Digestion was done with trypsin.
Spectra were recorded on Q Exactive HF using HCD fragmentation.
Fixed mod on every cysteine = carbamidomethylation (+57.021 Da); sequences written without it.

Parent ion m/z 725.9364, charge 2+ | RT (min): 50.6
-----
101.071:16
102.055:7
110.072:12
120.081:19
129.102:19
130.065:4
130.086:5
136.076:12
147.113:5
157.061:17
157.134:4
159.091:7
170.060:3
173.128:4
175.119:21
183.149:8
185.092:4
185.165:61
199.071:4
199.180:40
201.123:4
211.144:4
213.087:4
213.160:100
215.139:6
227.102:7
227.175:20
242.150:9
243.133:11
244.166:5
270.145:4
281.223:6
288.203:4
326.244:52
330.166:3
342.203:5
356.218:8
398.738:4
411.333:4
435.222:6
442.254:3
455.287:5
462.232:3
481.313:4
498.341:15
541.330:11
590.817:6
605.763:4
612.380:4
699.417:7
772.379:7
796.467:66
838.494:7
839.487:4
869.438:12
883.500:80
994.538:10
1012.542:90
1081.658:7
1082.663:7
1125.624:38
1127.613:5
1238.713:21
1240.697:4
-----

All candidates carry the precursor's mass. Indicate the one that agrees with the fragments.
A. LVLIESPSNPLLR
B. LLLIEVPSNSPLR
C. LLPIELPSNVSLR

A - LVLIESPSNPLLR. Matched b and y ions per candidate: 15 for A, 3 for B and 3 for C.

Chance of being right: 99%
Ion assignments:
immonium E: 102.055
y1: 175.119
int PL-CO: 183.149
int SP: 185.092
a2: 185.165
int LI-CO: 199.180
int PL: 211.144
b2: 213.160
int IE-CO: 215.139
int LI: 227.175
int IE: 243.133
y2: 288.203
b3: 326.244
int IES: 330.166
int LIE: 356.218
y7++: 398.738
y8++: 442.254
int VLIE: 455.287
y4-NH3: 481.313
y4: 498.341
y5: 612.380
y6: 699.417
y7: 796.467
b8: 839.487
y8: 883.500
y9-H2O: 994.538
y9: 1012.542
y10: 1125.624
y11: 1238.713